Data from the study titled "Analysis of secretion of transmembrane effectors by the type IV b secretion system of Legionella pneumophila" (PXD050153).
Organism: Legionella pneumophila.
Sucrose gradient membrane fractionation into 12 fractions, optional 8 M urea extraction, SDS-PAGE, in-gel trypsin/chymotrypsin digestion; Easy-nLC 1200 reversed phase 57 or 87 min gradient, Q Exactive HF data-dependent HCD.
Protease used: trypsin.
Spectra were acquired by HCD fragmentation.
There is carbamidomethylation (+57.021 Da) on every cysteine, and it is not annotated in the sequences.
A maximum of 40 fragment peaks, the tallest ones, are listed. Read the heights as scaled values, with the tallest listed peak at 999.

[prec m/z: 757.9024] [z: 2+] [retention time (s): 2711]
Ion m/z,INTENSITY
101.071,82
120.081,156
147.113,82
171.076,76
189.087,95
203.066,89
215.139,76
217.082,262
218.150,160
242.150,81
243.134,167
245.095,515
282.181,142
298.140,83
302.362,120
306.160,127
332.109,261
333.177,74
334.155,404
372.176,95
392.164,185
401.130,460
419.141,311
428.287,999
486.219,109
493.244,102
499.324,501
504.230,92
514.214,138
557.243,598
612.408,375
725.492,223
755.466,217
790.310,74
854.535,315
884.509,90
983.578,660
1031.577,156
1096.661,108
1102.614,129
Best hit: TDDSIEEIIAPLAK, probability 99%
Molecular formula: C66H111N15O25
Calculated monoisotopic mass: 1513.7876 Da
Precursor error: +1.8 ppm
Precursor neutral mass: 1513.790 Da
Order not shown by the fragments: T1-D2, P11-L12
Fragment annotation:
147.113: y1
189.087: a2
203.066: int. DS
215.139: int. IE-CO
217.082: b2
218.150: y2
243.134: int. IE
282.181: int. IAP
332.109: b3
372.176: int. IEE
401.130: b4-H2O
419.141: b4
428.287: y4
499.324: y5
514.214: b5-H2O
612.408: y6
725.492: y7
790.310: b7
854.535: y8
983.578: y9
1096.661: y10